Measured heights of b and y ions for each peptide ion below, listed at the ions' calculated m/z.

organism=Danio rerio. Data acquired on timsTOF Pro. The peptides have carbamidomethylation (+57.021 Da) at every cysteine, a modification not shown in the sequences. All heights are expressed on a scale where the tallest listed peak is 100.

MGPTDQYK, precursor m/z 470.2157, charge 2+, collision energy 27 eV
438.235;18 "y(3)"
553.262;59 "y(4)"
654.309;98 "y(5)"
751.362;100 "y(6)"
793.319;20 "b(7)"
808.384;61 "y(7)"

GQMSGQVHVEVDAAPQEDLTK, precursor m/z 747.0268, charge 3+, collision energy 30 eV
248.160;28 "y(2)"
317.128;12 "b(3)"
361.245;33 "y(3)"
404.160;22 "b(4)"
415.716;58 "y(7)++"
451.235;47 "y(8)++"
476.271;6 "y(4)"
486.753;13 "y(9)++"
527.243;35 "b(10)++"
576.777;43 "b(11)++"
589.240;39 "b(6)"
605.314;27 "y(5)"
634.290;37 "b(12)++"
669.809;18 "b(13)++"
688.308;26 "b(7)"
705.328;13 "b(14)++"
733.373;28 "y(6)"
753.854;46 "b(15)++"
776.386;16 "y(14)++"
825.920;28 "y(15)++"
830.425;56 "y(7)"
889.950;27 "y(16)++"
901.463;26 "y(8)"
918.460;100 "y(17)++"
961.976;32 "y(18)++"
972.500;7 "y(9)"
996.460;13 "b(19)++"
1027.497;41 "y(19)++"
1046.984;20 "b(20)++"
1053.478;28 "b(10)"
1087.527;19 "y(10)"
1186.595;21 "y(11)"
1315.638;20 "y(12)"

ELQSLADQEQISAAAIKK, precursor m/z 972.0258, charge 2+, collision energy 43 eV
371.193;17 "b(3)"
388.292;93 "y(3)"
458.225;44 "b(4)"
459.329;37 "y(4)"
530.366;24 "y(5)"
571.309;17 "b(5)"
601.403;17 "y(6)"
642.346;100 "b(6)"
688.435;96 "y(7)"
757.373;57 "b(7)"
801.519;76 "y(8)"
885.431;52 "b(8)"
929.578;17 "y(9)"
1014.474;57 "b(9)"
1058.620;80 "y(10)"
1186.679;72 "y(11)"
1301.706;70 "y(12)"